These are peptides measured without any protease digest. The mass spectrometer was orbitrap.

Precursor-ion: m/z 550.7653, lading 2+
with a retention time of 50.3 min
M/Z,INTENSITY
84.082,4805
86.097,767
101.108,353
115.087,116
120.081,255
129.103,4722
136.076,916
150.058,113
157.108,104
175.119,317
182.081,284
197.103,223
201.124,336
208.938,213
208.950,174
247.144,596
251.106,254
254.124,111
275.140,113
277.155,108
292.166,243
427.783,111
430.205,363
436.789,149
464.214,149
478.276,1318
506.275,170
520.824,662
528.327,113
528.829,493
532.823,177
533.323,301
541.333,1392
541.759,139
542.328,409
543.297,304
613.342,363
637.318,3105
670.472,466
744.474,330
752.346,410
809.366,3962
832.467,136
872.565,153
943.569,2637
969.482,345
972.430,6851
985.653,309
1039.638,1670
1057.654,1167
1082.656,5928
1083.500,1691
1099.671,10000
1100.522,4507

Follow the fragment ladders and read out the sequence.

The precursor has m/z 550.7653 and charge 2+, which gives a neutral mass of 1099.516 Da.

y-ion ladder, read starting at the C-terminus, from H2O plus a proton (19.018):
y1 150.058: +131.040 = M
y2 251.106: +101.048 = T
y4 506.275: +255.169 = a mass that would fit R + V
y5 637.318: +131.043 = M
y6 752.346: +115.028 = D
y7 809.366: +57.020 = G
y8 972.430: +163.064 = Y
Step from the last y ion to MH+: 128.09 = K

b ions, from the N-terminus, starting at a proton (1.007):
b2 292.166: +291.159 = a mass that would fit K + Y
b4 464.214: +172.048 = a mass that would fit D + G

Combined: KYGDM[gap 255.169]TM. These steps give only the mass of each gap.

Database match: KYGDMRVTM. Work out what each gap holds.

RV weighs 255.170, for the gap of 255.169.
The peptide's calculated mass is 1099.515 Da.

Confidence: very strong
Peak labels:
m/z 84.082: imm K-NH3
m/z 101.108: a1
m/z 136.076: imm Y
m/z 150.058: y1
m/z 251.106: y2
m/z 275.140: b2-NH3
m/z 292.166: b2
m/z 464.214: b4
m/z 506.275: y4
m/z 541.759: precursor-H2O 2+
m/z 637.318: y5
m/z 752.346: y6
m/z 809.366: y7
m/z 972.430: y8
m/z 1100.522: precursor